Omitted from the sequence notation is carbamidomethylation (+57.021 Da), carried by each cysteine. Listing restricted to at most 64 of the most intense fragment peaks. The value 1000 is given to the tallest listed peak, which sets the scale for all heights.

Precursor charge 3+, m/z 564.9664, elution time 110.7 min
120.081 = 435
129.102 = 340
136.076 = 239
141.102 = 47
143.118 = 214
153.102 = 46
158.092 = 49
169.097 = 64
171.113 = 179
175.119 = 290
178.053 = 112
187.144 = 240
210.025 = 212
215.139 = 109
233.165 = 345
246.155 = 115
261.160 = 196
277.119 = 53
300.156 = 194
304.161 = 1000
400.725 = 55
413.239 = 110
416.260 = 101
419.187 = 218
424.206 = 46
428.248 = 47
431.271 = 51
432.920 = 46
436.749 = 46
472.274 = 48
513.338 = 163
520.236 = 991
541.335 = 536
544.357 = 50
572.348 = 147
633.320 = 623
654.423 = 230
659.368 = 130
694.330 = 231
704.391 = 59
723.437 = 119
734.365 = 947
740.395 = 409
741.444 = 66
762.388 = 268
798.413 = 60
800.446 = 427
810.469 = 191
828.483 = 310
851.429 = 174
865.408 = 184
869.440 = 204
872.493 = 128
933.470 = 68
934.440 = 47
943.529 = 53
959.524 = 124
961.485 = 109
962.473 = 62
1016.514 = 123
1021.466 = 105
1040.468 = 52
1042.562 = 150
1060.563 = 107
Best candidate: KIDAILSSMTITDER (very strong, 99%)
PTMs: none
Precursor mass error: +0.6 ppm
Cleavages seen: 11 of 14
From protein: L-arginine-binding protein (aotJ, G3XD47)
Taxon: Pseudomonas aeruginosa
Order taken from the database: K1-A4
Fragment annotation:
ion	m/z
y(1)-NH3	158.092
y(1)	175.119
internal-TI-CO	187.144
internal-TI	215.139
internal-IDA	300.156
y(2)	304.161
internal-IDAI	413.239
y(3)	419.187
y(7)-H2O(2+)	424.206
b(4)	428.248
a(5)	513.338
y(4)	520.236
b(5)	541.335
y(5)	633.320
b(6)	654.423
b(7)-H2O	723.437
y(6)	734.365
b(7)	741.444
b(8)-H2O	810.469
b(8)	828.483
y(7)	865.408
y(8)-H2O	934.440
b(9)	959.524
y(9)-H2O	1021.466
b(10)-H2O	1042.562
b(10)	1060.563

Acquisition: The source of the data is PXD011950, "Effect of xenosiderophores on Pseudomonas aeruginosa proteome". Sample origin: Pseudomonas aeruginosa PAO1. Sample conditions: strain: PAO1; material: cell lysate; medium: iron-starvation medium. The digestion used trypsin. Spectrometer: Q Exactive.